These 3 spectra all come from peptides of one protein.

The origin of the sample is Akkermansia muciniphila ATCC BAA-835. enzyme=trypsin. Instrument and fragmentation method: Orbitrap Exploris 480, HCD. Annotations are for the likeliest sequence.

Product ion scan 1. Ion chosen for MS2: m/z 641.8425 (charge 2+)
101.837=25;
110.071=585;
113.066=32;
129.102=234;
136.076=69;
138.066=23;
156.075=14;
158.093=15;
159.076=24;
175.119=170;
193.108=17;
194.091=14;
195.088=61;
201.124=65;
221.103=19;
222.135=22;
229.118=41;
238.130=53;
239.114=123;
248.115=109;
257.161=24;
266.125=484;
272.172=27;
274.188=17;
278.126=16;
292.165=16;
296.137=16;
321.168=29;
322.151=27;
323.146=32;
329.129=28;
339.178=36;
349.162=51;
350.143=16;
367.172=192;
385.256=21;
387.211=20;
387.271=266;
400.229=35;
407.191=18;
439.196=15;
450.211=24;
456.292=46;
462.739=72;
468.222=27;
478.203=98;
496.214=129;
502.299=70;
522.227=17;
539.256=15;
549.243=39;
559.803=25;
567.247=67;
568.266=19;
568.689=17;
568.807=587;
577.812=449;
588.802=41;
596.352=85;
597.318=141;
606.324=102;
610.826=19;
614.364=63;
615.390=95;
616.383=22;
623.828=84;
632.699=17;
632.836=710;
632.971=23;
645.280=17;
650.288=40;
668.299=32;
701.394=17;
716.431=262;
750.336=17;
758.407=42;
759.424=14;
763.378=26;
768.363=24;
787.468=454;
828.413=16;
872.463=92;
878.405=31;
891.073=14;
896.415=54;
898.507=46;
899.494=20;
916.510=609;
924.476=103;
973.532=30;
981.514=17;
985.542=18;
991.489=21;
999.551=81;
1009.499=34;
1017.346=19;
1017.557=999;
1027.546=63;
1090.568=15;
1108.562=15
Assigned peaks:
- 110.07: imm(H)
- 158.09: y1-NH3
- 175.12: y1
- 195.09: int(GH)
- 201.12: int(ID-CO)
- 221.10: int(HT-H2O)
- 229.12: int(ID)
- 238.13: a3
- 239.11: int(HT)
- 248.12: b3-H2O
- 257.16: y2-NH3
- 266.13: b3
- 274.19: y2
- 278.13: int(GHT-H2O)
- 296.14: int(GHT)
- 339.18: a4
- 349.16: b4-H2O
- 367.17: b4
- 387.27: y3
- 439.20: int(HTEA)
- 468.22: a5
- 478.20: b5-H2O
- 496.21: b5
- 502.30: y4
- 539.26: a6
- 549.24: b6-H2O
- 567.25: b6
- 568.81: y10-H2O++
- 577.81: y10++
- 597.32: y11-H2O++
- 606.32: y11++
- 632.84: precursor-H2O++
- 650.29: b7-H2O
- 668.30: b7
- 716.43: y6
- 763.38: b8-H2O
- 787.47: y7
- 878.41: b9-H2O
- 896.42: b9
- 898.51: y8-H2O
- 916.51: y8
- 991.49: b10-H2O
- 999.55: y9-H2O
- 1009.50: b10
- 1017.56: y9
- 1108.56: b11
Call: AGHTEATIDLVR, firm

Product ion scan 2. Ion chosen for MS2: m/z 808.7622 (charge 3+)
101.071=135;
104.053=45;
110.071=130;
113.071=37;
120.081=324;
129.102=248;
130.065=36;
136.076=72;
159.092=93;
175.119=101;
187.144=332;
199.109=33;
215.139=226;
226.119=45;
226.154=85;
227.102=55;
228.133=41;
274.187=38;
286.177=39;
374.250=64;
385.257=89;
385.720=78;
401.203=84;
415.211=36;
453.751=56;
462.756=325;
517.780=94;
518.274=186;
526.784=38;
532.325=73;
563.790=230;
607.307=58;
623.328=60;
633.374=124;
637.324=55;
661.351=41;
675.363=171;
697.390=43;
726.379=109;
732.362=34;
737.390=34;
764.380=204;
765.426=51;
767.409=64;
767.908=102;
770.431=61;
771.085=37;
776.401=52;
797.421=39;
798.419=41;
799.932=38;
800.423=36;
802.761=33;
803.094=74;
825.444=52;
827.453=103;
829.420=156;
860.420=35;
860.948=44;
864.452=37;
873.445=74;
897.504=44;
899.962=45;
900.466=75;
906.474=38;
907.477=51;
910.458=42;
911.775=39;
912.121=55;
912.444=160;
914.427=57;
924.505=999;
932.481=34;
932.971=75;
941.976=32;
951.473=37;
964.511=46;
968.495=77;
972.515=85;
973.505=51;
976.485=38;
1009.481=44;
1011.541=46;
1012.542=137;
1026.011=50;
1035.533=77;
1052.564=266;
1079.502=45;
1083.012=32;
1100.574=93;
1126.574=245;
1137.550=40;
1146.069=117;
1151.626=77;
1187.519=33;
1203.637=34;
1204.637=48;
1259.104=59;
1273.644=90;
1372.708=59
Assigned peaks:
- 101.07: imm(Q)
- 110.07: imm(H)
- 120.08: imm(F)
- 175.12: y1
- 187.14: a2
- 215.14: b2
- 226.12: int(QP)
- 226.15: int(PK)
- 228.13: int(VQ)
- 286.18: b3
- 385.26: y3
- 385.72: y6++
- 401.20: b4
- 453.75: y8-H2O++
- 462.76: y8++
- 517.78: y9-H2O++
- 518.27: y9-NH3++
- 526.78: y9++
- 532.33: y4
- 563.79: b11++
- 633.37: y5
- 637.32: b12++
- 697.39: b7
- 770.43: y6
- 802.76: precursor-H2O+++
- 803.09: precursor-NH3+++
- 827.45: y7
- 864.45: y15++
- 897.50: b9
- 899.96: y16++
- 900.47: y16++ isotope
- 907.48: y8-NH3
- 924.51: y8
- 1011.54: b10
- 1012.54: y18++
- 1035.53: y9-NH3
- 1052.56: y9
- 1126.57: b11
- 1151.63: y10
- 1273.64: b12
- 1372.71: b13
Call: TLADPKATVNDFVQPGHTFPLR, firm

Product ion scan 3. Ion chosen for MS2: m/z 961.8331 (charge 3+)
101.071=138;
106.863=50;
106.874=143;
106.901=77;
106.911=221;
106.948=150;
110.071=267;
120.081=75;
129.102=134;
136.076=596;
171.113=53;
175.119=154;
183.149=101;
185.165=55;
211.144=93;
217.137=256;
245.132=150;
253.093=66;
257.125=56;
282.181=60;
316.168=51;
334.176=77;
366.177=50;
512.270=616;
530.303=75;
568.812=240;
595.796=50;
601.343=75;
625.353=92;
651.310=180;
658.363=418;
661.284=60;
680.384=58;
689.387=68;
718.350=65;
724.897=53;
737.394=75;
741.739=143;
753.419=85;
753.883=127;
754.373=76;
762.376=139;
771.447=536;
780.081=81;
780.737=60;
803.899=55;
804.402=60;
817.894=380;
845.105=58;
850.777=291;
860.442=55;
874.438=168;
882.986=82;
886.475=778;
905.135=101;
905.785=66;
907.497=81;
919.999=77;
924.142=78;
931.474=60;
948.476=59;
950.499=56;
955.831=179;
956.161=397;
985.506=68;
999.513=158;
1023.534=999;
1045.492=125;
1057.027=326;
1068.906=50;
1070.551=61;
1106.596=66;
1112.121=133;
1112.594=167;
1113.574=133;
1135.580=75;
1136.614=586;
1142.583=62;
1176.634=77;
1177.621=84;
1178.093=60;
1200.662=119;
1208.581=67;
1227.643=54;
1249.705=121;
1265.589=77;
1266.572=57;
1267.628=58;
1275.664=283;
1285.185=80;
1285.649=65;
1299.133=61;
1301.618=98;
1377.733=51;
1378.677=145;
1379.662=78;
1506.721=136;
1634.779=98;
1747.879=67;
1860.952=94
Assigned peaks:
- 101.07: imm(Q)
- 110.07: imm(H)
- 136.08: imm(Y)
- 171.11: b2
- 175.12: y1
- 253.09: int(HD)
- 257.13: int(GAQ)
- 316.17: b3-H2O
- 334.18: b3
- 366.18: int(LHD)
- 512.27: y9++
- 530.30: y4
- 568.81: y10++
- 601.34: y5
- 625.35: y11++
- 658.36: y6
- 661.28: b6
- 680.38: y12-H2O++
- 689.39: y12++
- 718.35: b13++
- 724.90: y13++
- 753.42: y14++
- 771.45: y7
- 817.89: b15++
- 850.78: y23+++
- 874.44: b16++
- 886.48: y8
- 905.14: y24+++
- 920.00: y17++
- 924.14: y25+++
- 955.83: precursor-H2O+++
- 956.16: precursor-NH3+++
- 999.51: b18++
- 1023.53: y9
- 1045.49: b9
- 1057.03: b19++
- 1112.12: y20++
- 1113.57: b20++
- 1136.61: y10
- 1208.58: b10
- 1249.71: y11
- 1265.59: b11
- 1275.66: y23++
- 1378.68: b12
- 1506.72: b14
- 1634.78: b15
- 1747.88: b16
- 1860.95: b17
Call: LGYPDDLRDYGIGAQILHDLGANQLR, firm

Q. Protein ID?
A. Riboflavin biosynthesis protein RibBA (ribBA, B2UNE8).

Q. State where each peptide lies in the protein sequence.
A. TLADPKATVNDFVQPGHTFPLR (114-135), AGHTEATIDLVR (145-156), LGYPDDLRDYGIGAQILHDLGANQLR (327-352).

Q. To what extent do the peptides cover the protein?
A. 15% of the protein: 60 of 400 residues.